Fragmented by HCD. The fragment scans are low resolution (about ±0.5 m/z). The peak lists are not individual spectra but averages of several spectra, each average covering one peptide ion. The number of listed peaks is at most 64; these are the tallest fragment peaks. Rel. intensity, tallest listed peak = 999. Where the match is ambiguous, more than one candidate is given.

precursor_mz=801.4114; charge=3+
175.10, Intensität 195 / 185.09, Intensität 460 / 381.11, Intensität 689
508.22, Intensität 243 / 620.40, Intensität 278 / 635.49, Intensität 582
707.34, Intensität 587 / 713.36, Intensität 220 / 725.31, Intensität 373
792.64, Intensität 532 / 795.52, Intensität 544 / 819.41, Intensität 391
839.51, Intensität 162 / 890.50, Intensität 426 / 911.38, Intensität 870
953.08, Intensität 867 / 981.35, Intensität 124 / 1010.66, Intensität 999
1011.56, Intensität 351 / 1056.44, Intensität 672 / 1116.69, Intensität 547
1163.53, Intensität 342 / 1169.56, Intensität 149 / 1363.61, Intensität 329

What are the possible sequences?
AVLVDHALASGEAEKDASASVFSK (near certain, 99%)

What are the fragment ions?
- y20++, 1010.66
- y9, 911.38
- y19++, 953.08
- y3, 381.11
- y21+++ or y7-H2O, 707.34
- y22++, 1116.69
- precursor-H2O+++, 795.52
- y16++, 792.64
- b9, 890.50
- b8, 819.41
- y7, 725.31
- b12, 1163.53
- b14, 1363.61
- y12++, 620.40
- y14++, 713.36
- b17++, 839.51

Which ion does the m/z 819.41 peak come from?
It is b8 at m/z 819.41: the first 8 residues (AVLVDHAL), charge 1+.

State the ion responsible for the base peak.
The m/z 1010.66 peak is y20++, meaning the last 20 residues (DHALASGEAEKDASASVFSK), charge 2+.